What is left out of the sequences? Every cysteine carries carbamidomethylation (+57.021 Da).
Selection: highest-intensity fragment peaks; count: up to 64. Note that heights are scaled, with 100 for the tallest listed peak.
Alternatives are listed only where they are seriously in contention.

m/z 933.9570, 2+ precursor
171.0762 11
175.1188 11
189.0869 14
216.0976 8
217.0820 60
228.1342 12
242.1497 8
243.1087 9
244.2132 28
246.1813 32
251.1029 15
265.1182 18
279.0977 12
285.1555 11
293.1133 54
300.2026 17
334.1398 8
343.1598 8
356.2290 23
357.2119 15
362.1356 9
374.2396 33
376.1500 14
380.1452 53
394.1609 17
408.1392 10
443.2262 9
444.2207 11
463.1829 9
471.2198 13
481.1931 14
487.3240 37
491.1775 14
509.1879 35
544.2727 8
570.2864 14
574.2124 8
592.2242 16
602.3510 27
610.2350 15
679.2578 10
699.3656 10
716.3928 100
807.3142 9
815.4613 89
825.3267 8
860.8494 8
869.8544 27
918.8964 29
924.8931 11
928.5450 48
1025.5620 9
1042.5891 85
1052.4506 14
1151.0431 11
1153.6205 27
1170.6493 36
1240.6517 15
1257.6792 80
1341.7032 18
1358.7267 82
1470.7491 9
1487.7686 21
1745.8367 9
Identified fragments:
246.1813	y2
374.2396	y3
487.3240	y4
602.3510	y5
716.3928	y6
815.4613	y7
928.5450	y8
1042.5891	y9
1170.6493	y10
1257.6792	y11
1358.7267	y12
1487.7686	y13
217.0820	b2
380.1452	b3
509.1879	b4
610.2350	b5
825.3267	b7
1052.4506	b9
356.2290	y3-H2O
357.2119	y3-NH3
699.3656	y6-NH3
1025.5620	y9-NH3
1153.6205	y10-NH3
1240.6517	y11-NH3
1341.7032	y12-NH3
1470.7491	y13-NH3
362.1356	b3-H2O
491.1775	b4-H2O
592.2242	b5-H2O
679.2578	b6-H2O
807.3142	b7-H2O
189.0869	a2
481.1931	a4
216.0976	int. SQ
228.1342	int. NL
242.1497	int. LQ
243.1087	int. QN
251.1029	int. DY-CO
265.1182	int. YE-CO
279.0977	int. DY
293.1133	int. YE
343.1598	int. NDL
376.1500	int. YET-H2O
394.1609	int. YET
408.1392	int. DYE
443.2262	int. SQNL
471.2198	int. NDLQ
Interpretation: TDYETSQNLVNDLQVK
Estimated confidence: 99%
Also possible: -
Modifications: none | Molecular formula: C79H127N21O31 | Precursor error: -0.7 ppm | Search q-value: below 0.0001 | Protein match: Myosin heavy chain (EHI_140720, C4M3P4) | Protein positions: 315-330 | Observed mass: 1865.899 Da | Order taken from the database: T1-D2, V15-K16

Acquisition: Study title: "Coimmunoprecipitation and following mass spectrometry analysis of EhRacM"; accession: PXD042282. Sample organism: Entamoeba histolytica HM-1:IMSS. Experimental condition: strain: HM-1:IMSS; material: trophozoites; genotype: empty vector (pEhEx-HA mock); treatment: DSP crosslinking; medium: BIS medium; extract: anti-HA co-immunoprecipitation eluate. Digestion protease: trypsin. What were the spectra measured on? Orbitrap Fusion Lumos.